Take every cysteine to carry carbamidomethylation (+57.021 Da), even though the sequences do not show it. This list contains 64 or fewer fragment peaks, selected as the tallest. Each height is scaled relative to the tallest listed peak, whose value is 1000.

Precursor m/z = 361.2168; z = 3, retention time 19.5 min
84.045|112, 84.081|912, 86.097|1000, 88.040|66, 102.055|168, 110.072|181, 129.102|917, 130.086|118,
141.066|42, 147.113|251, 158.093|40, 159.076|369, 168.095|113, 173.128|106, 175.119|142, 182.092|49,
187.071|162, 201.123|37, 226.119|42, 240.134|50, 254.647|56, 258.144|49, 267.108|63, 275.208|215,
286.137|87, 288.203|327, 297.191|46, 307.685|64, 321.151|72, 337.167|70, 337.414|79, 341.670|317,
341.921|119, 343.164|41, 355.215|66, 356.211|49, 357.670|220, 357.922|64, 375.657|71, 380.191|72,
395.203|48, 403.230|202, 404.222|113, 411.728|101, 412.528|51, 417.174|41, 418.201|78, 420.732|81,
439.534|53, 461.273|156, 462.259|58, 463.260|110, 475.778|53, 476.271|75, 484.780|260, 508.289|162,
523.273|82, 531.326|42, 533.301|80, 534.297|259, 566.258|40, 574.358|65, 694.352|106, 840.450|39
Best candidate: LKEHIADKK [very high]
Modified residues: none; Formula: C48H84N14O14; Calculated mass: 1080.6291 Da; Precursor error: -0.5 ppm; Intensity explained: 57%; Cleavages seen: 7 of 8; From protein: Glycerol-3-phosphate acyltransferase 3 (GPAT3, Q53EU6); Location: 286-294; Organism: Homo sapiens; Measured neutral mass: 1080.629 Da; Order not fixed by the main ion series: A6-D7
Explained peaks:
* 84.045 = imm. E-H2O
* 84.081 = imm. K-NH3
* 86.097 = imm. L/I
* 88.040 = imm. D
* 102.055 = imm. E
* 110.072 = imm. H
* 129.102 = y1-H2O
* 130.086 = y1-NH3
* 147.113 = y1
* 254.647 = b4^2+
* 275.208 = y2
* 355.215 = precursor-H2O^3+
* 356.211 = y6^2+
* 380.191 = int. EHI
* 395.203 = int. KEH
* 404.222 = b7^2+
* 411.728 = y7-H2O^2+
* 420.732 = y7^2+
* 461.273 = y4
* 475.778 = y8-H2O^2+
* 476.271 = y8-NH3^2+
* 484.780 = y8^2+
* 508.289 = b4
* 574.358 = y5
* 840.450 = y7

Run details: This sample is of Homo sapiens origin. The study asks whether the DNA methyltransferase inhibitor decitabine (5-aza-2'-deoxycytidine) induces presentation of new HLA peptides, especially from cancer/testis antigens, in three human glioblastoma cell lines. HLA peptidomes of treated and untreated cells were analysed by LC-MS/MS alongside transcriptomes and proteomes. Sample details: material: glioblastoma cell line cells. Fragmentation: HCD.